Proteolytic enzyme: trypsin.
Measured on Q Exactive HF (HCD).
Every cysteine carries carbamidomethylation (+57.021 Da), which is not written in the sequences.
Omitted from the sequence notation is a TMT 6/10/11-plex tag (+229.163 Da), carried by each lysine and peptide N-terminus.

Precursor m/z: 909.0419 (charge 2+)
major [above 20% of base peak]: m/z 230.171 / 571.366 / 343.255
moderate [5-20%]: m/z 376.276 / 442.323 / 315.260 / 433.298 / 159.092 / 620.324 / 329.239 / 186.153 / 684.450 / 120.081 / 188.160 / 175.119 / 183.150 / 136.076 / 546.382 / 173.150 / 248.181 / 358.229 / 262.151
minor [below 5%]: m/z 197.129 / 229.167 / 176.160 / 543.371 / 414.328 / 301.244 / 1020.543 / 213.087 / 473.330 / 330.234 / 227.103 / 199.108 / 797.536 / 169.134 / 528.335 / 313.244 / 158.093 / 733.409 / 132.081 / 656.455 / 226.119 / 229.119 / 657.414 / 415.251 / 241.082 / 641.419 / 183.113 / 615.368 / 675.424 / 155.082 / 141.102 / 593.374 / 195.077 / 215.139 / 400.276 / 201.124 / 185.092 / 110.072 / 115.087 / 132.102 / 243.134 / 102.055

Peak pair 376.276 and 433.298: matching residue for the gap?
Observed 57.022, residue mass 57.021, matched to glycine (G).

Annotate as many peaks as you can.
y1 (376.276), y2 (433.298), y3 (546.382), y4 (675.424), y7 (1020.543), b1 (343.255), b2 (442.323), b3 (571.366), b4 (684.450), b5 (797.536), y4-H2O (657.414), a1 (315.260), a2 (414.328), a3 (543.371), a4 (656.455), immonium E (102.055), whole tag (230.171)

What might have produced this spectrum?
1) LVEIISEEELGK - secure

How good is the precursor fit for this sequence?
That is an error of +5.1 ppm, since the calculated m/z is 909.0372.